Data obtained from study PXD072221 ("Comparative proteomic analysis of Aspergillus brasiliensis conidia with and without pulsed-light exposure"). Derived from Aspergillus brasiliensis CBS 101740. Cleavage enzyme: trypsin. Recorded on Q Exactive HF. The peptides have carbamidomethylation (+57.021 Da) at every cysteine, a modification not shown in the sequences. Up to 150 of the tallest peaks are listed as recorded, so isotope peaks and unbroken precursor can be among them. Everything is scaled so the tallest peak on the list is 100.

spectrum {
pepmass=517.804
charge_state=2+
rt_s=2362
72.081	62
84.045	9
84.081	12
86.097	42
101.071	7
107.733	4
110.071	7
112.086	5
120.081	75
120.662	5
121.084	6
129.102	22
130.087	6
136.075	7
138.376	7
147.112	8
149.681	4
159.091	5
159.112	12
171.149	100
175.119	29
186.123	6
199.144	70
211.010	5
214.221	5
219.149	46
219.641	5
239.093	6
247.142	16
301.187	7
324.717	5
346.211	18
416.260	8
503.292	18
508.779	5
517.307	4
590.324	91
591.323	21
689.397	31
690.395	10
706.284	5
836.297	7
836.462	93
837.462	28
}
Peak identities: 72.081 V immonium, 86.097 L/I immonium, 112.086 R-NH3 immonium, 120.081 F immonium, 121.084 F immonium isotope, 171.149 a2, 175.119 y1, 199.144 b2, 219.149 int. VF-CO, 247.142 int. VF, 346.211 b3, 416.260 y4, 503.292 y5, 590.324 y6, 591.323 y6 isotope, 689.397 y7, 690.395 y7 isotope, 836.462 y8, 837.462 y8 isotope
Shortlist:
1) VVFVSSGAIR, very strong
Modifications: none; Molecular formula: C47H79N13O13; Cleavages seen: 6 of 9; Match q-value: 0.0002; Taxon: Aspergillus brasiliensis